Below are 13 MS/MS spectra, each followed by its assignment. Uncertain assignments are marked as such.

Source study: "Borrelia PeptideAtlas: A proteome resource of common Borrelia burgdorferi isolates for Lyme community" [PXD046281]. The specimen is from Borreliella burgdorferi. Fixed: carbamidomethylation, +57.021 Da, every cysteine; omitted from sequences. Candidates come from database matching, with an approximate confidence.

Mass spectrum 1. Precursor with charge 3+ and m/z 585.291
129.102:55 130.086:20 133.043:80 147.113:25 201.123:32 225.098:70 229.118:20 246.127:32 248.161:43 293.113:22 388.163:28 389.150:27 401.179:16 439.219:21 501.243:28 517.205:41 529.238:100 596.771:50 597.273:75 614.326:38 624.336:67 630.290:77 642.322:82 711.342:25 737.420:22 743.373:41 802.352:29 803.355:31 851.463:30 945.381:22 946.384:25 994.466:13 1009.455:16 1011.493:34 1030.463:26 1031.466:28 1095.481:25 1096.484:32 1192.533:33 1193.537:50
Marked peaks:
C(cam) immonium 133.043
b5 630.290
b2 225.098
y5 624.336
y1-18 129.102
b4 517.205
b6 743.373
y8 1011.493
y7 851.463
int LLCN 501.243
b3 388.163
y1 147.113
y6 737.420
y3 439.219
y1-17 130.086
y8-17 994.466
First choice: SHYELLCNIGKYEK
Probability correct: 0.99
Formula: C78H120N20O24S
Calculated mass: 1752.8505 Da
Intensity explained: 43%
Backbone bonds with an ion: 10 of 13

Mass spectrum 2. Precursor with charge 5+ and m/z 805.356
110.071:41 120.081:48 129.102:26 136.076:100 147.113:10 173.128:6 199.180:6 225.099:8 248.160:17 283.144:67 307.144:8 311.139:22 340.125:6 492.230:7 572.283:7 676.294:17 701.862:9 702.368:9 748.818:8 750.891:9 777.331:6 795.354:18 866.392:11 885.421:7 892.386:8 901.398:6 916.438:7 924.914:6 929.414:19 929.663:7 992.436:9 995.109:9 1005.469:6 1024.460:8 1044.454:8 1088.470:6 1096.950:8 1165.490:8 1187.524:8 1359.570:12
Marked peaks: none made
First choice: none found

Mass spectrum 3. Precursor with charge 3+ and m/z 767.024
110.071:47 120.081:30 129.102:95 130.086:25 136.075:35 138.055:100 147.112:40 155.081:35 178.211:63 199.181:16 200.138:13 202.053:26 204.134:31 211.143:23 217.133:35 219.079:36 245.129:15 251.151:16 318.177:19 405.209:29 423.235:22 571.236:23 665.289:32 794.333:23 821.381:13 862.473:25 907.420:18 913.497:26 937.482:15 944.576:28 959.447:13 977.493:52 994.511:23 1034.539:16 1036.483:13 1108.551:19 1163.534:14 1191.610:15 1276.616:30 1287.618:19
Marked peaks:
y1-18 129.102
H immonium 110.071
y1 147.112
b2 219.079
b2-64 155.081
Y immonium 136.075
y6 665.289
y2 204.134
F immonium 120.081
y11 1276.616
y4 405.209
y1-17 130.086
y7 794.333
y3 318.177
y8 907.420
y10 1163.534
b7-64 821.381
First choice: AM[Oxidation]ENFYLHLQQLEMESNGK with an M+1 precursor
Probability correct: 0.98
Formula: C99H152N26O33S2
Calculated mass: 2297.0457 Da
Intensity explained: 47%
Backbone bonds with an ion: 10 of 18

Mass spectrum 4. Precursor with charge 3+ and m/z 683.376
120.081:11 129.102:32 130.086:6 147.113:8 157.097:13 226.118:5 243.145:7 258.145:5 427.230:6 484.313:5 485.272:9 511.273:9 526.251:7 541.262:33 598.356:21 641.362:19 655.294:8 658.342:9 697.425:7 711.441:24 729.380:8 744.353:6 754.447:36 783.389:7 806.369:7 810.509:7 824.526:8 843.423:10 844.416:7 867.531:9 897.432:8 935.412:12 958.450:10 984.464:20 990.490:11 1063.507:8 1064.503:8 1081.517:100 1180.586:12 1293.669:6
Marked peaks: none made
First choice: unknown

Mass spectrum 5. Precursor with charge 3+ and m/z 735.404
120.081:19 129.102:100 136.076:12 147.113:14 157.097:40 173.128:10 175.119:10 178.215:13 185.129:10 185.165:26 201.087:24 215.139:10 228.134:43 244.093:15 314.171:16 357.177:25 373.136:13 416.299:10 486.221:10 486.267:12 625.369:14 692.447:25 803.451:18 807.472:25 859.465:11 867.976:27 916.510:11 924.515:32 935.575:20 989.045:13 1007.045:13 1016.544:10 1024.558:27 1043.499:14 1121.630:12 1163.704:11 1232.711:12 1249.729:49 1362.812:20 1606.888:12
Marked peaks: none made
First choice: not identified

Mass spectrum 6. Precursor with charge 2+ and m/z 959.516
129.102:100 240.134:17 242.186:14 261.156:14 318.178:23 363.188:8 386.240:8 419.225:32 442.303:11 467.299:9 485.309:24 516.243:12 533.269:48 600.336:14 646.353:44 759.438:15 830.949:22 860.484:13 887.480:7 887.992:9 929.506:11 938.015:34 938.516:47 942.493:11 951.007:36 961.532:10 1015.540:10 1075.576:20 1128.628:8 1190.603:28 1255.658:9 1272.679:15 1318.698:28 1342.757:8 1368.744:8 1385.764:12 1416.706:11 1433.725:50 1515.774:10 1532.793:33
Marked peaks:
y1-18 129.102
y13 1433.725
y5 533.269
y6 646.353
y14 1532.793
y4 419.225
y12 1318.698
y11 1190.603
y3 318.178
y15^2 830.949
y10 1075.576
y7 759.438
int IK 242.186
y2 261.156
y8 860.484
y5-17 516.243
y13-17 1416.706
y9 961.532
y14-17 1515.774
First choice: [Acetyl]-TIKVDKDNTTIINTGNK with an M+1 precursor
Probability correct: 0.99
Formula: C81H141N23O30
Calculated mass: 1916.0215 Da
Intensity explained: 63%
Backbone bonds with an ion: 14 of 16

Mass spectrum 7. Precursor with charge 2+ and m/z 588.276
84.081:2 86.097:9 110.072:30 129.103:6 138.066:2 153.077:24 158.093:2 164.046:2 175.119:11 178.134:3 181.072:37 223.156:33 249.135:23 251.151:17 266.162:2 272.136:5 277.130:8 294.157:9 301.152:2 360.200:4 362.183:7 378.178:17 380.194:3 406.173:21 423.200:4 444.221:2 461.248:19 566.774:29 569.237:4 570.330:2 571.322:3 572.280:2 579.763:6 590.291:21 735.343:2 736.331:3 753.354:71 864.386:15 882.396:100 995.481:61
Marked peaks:
y7 882.396
y6 753.354
y8 995.481
H immonium 110.072
y5 590.291
y4 461.248
y7-18 864.386
y1 175.119
L/I immonium 86.097
y2-17 272.136
y3 360.200
y6-17 736.331
y5-18 572.280
y6-18 735.343
y4-17 444.221
y1-17 158.093
First choice: [Acetyl]-HIEYETANR with an M+1 precursor
Probability correct: 0.90
Formula: C50H75N15O18
Calculated mass: 1173.5415 Da
Intensity explained: 57%
Backbone bonds with an ion: 7 of 8

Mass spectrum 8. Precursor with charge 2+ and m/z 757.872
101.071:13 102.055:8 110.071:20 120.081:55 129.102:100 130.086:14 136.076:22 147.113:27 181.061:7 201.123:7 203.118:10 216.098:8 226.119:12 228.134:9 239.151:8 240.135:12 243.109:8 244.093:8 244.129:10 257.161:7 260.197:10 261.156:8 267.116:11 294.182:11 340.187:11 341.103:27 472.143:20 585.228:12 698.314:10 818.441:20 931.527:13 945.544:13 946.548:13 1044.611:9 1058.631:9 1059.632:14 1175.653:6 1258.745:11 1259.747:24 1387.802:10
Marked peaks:
y1-18 129.102
F immonium 120.081
y1 147.113
H immonium 110.071
y7 818.441
y1-17 130.086
y8 931.527
int PIE 340.187
y2-17 244.129
y9 1044.611
y2 261.156
E immonium 102.055
y10 1175.653
First choice: [Acetyl]-CHMILPIEFANK
Probability correct: 0.90
Formula: C68H107N17O18S2
Calculated mass: 1513.7421 Da
Intensity explained: 48%
Backbone bonds with an ion: 6 of 11

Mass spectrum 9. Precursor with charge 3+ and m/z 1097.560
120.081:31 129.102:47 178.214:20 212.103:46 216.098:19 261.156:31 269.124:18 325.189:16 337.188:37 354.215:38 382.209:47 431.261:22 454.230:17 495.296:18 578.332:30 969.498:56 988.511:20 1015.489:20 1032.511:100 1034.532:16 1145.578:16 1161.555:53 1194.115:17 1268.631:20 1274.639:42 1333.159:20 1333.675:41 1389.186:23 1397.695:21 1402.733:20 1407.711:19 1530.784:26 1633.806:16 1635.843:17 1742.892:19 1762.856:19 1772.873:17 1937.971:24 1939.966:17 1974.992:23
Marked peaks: none made
First choice: unknown

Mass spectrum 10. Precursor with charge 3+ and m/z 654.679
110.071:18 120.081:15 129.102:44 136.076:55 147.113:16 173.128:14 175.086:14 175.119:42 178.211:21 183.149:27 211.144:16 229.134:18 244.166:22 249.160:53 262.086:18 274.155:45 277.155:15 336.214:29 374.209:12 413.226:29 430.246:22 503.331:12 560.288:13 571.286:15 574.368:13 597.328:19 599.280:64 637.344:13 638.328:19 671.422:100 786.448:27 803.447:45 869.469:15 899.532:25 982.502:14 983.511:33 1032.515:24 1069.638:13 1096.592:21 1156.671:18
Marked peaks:
y6 671.422
a2 274.155
y1 175.119
y6^2 336.214
y7 786.448
y8 899.532
y11 1156.671
a1 175.086
y10 1069.638
y5 574.368
y4 503.331
First choice: W[Oxidation]VNM[Oxidation]IESGIIDPAKVTR with an M+1 precursor
Probability correct: 0.98
Formula: C86H141N23O27S
Calculated mass: 1960.0088 Da
Intensity explained: 32%
Backbone bonds with an ion: 8 of 16

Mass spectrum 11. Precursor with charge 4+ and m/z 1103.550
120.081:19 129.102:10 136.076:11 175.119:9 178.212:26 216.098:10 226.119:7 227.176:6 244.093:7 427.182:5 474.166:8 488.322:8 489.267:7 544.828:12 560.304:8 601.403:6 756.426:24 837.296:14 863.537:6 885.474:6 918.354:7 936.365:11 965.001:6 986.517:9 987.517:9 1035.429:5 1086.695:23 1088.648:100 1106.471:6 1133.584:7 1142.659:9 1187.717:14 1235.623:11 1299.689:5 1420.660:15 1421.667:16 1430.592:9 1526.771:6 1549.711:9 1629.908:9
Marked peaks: none made
First choice: unknown

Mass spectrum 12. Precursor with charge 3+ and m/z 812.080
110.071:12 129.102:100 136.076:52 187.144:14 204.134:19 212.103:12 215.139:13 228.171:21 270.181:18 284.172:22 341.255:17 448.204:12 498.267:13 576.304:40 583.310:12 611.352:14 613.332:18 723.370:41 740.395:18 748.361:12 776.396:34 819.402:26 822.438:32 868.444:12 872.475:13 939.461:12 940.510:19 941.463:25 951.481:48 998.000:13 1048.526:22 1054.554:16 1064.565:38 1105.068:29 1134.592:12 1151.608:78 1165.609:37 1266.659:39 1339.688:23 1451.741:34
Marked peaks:
y1-18 129.102
y10 1151.608
Y immonium 136.076
y6-17 723.370
y10^2 576.304
y12 1339.688
y2 284.172
y8 940.510
y6 740.395
y9 1054.554
y5 611.352
y4 498.267
H immonium 110.071
First choice: [Acetyl]-YKGEIN[Deamidated]AYLSTPNSLEIVDHK
Probability correct: 0.90
Other possibilities: [Acetyl]-YKGEINAYLSTPNSLEIVDHK with an M+1 precursor (0.05)
Formula: C109H168N26O37
Calculated mass: 2433.2064 Da
Intensity explained: 43%
Backbone bonds with an ion: 8 of 20

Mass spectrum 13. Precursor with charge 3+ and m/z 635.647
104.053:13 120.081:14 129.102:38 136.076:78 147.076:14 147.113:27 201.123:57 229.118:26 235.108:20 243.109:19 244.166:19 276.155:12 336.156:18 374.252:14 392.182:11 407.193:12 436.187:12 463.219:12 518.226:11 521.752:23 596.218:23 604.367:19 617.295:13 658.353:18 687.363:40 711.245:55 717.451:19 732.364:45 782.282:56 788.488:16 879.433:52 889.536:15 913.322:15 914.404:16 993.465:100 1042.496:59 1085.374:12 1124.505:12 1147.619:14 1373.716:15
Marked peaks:
y12^2 687.363
y1-18 129.102
y1 147.113
y6 717.451
y5 604.367
y7 788.488
y8 889.536
y12 1373.716
y10 1147.619
a2 147.076
y2 276.155
First choice: SSNQNPQ[Deamidated]EETAISKLEK with an M+1 precursor
Probability correct: 0.90
Formula: C78H130N22O33
Calculated mass: 1902.9171 Da
Intensity explained: 21%
Backbone bonds with an ion: 8 of 16